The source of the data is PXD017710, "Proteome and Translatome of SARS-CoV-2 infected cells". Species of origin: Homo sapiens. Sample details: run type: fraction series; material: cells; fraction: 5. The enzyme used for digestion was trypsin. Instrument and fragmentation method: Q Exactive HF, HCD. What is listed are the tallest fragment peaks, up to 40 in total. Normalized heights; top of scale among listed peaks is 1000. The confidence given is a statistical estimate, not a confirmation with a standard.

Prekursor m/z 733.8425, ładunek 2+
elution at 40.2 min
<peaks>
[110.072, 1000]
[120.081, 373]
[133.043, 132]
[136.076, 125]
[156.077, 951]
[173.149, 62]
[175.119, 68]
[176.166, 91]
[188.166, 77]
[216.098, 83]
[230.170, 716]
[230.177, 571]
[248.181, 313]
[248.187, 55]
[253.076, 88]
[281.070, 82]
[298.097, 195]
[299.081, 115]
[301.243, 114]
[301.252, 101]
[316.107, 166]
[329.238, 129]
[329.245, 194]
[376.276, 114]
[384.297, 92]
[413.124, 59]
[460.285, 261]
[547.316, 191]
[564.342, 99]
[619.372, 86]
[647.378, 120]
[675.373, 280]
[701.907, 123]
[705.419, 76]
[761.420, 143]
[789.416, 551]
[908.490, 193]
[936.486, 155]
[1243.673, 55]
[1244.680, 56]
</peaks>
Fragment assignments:
m/z 110.07: immonium H
m/z 120.08: immonium F
m/z 133.04: immonium C(cam)
m/z 156.08: y1
m/z 216.10: internal SQ
m/z 230.17: tag ion
m/z 298.10: y2-H2O
m/z 301.24: a1
m/z 316.11: y2
m/z 329.24: b1
m/z 413.12: y3-NH3
m/z 460.29: b2
m/z 547.32: b3
m/z 647.38: a4
m/z 675.37: b4
m/z 761.42: a5
m/z 789.42: b5
m/z 908.49: a6
m/z 936.49: b6
Sequence: (tmt)-VMSQNFTNC(cam)H
Confidence: 99%
Other candidates: none in contention
Modifications: a TMT 6/10/11-plex tag on the N-terminus and carbamidomethylation on C9
Precursor error: +4.0 ppm
Explained intensity: 69%
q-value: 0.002
Species: Homo sapiens
Measured neutral mass: 1465.670 Da